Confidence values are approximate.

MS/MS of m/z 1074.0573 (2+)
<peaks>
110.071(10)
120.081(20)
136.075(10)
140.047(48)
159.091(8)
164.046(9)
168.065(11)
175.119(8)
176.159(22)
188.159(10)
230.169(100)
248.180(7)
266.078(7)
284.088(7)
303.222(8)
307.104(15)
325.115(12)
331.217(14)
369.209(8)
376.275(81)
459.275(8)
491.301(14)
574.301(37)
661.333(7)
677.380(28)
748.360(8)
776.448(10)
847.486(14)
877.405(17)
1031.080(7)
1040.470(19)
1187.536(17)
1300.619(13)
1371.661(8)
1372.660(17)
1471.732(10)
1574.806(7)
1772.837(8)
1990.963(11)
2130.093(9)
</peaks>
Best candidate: [+229.1629]-TQDSSEYFIAVWDK[+229.1629]
ID confidence: very high, 99%
Modifications: a TMT 6/10/11-plex tag on the N-terminus and a TMT 6/10/11-plex tag on K14 | Elemental formula: C93[13C]8H149N19[15N]2O30 | Error: +0.6 ppm | Bond coverage: 13 of 13 | Organism: Nematostella vectensis | Observed mass: 2146.100 Da | Order not shown by the fragments: none
Marked peaks:
mz,ion
376.275,y1
491.301,y2
677.380,y3
776.448,y4
847.486,y5
331.217,b1
459.275,b2
574.301,b3
661.333,b4
748.360,b5
877.405,b6
1040.470,b7
1187.536,b8
1300.619,b9
1371.661,b10
303.222,a1
120.081,immonium F
136.075,immonium Y
159.091,immonium W
230.169,intact tag

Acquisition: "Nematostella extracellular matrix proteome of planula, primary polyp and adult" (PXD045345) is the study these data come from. In terms of species, the sample is from Nematostella vectensis. Conditions of this sample: material: decellularized mesoglea (extracellular matrix). Peptides were generated by digestion with trypsin. The spectra were recorded on Q Exactive.